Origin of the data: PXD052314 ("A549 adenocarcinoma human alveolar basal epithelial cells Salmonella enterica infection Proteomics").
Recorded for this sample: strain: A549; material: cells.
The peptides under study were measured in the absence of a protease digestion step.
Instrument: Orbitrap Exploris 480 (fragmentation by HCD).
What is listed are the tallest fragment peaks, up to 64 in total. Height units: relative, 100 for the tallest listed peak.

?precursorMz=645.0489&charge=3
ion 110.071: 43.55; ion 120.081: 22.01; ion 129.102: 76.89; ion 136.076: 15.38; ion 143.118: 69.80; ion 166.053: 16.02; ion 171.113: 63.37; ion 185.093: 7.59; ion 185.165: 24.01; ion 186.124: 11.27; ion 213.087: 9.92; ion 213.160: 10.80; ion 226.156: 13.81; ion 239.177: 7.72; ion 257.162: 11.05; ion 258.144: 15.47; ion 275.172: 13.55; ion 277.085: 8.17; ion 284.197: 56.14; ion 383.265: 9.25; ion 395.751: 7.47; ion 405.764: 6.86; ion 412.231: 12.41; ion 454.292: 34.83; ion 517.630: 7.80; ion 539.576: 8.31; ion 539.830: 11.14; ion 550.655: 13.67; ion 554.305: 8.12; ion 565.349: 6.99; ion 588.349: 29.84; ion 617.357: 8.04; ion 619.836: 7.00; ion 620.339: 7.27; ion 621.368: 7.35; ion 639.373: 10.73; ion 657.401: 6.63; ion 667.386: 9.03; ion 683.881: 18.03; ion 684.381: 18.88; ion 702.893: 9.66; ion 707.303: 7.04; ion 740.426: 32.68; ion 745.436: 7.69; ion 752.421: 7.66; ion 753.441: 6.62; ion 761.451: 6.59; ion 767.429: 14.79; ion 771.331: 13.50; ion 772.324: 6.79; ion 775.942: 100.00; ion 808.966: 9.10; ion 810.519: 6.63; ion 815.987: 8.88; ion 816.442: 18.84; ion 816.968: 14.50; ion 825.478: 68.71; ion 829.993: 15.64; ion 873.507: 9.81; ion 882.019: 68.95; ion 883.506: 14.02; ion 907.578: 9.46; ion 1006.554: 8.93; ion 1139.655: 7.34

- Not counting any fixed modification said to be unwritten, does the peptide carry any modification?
  No.

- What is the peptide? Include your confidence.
  * AVLVALKRAQSELAAHQK (99%)

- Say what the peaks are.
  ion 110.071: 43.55 imm(H); ion 120.081: 22.01 n/a; ion 129.102: 76.89 y1-18; ion 136.076: 15.38 n/a; ion 143.118: 69.80 a2; ion 166.053: 16.02 n/a; ion 171.113: 63.37 b2; ion 185.093: 7.59 n/a; ion 185.165: 24.01 internal VL-28; ion 186.124: 11.27 n/a; ion 213.087: 9.92 n/a; ion 213.160: 10.80 internal VL; ion 226.156: 13.81 n/a; ion 239.177: 7.72 n/a; ion 257.162: 11.05 y2-18; ion 258.144: 15.47 y2-17; ion 275.172: 13.55 y2; ion 277.085: 8.17 n/a; ion 284.197: 56.14 b3; ion 383.265: 9.25 b4; ion 395.751: 7.47 n/a; ion 405.764: 6.86 n/a; ion 412.231: 12.41 y3; ion 454.292: 34.83 n/a; ion 517.630: 7.80 n/a; ion 539.576: 8.31 n/a; ion 539.830: 11.14 n/a; ion 550.655: 13.67 y15(3+); ion 554.305: 8.12 y5; ion 565.349: 6.99 n/a; ion 588.349: 29.84 y16(3+); ion 617.357: 8.04 n/a; ion 619.836: 7.00 y11(2+); ion 620.339: 7.27 y11(2+) iso1; ion 621.368: 7.35 y17(3+); ion 639.373: 10.73 prec-17(3+); ion 657.401: 6.63 n/a; ion 667.386: 9.03 y6; ion 683.881: 18.03 y12(2+); ion 684.381: 18.88 y12(2+) iso1; ion 702.893: 9.66 n/a; ion 707.303: 7.04 n/a; ion 740.426: 32.68 y13(2+); ion 745.436: 7.69 n/a; ion 752.421: 7.66 n/a; ion 753.441: 6.62 n/a; ion 761.451: 6.59 n/a; ion 767.429: 14.79 y14-17(2+); ion 771.331: 13.50 n/a; ion 772.324: 6.79 n/a; ion 775.942: 100.00 y14(2+); ion 808.966: 9.10 n/a; ion 810.519: 6.63 n/a; ion 815.987: 8.88 n/a; ion 816.442: 18.84 n/a; ion 816.968: 14.50 y15-17(2+); ion 825.478: 68.71 y15(2+); ion 829.993: 15.64 b16(2+); ion 873.507: 9.81 y16-17(2+); ion 882.019: 68.95 y16(2+); ion 883.506: 14.02 n/a; ion 907.578: 9.46 n/a; ion 1006.554: 8.93 n/a; ion 1139.655: 7.34 n/a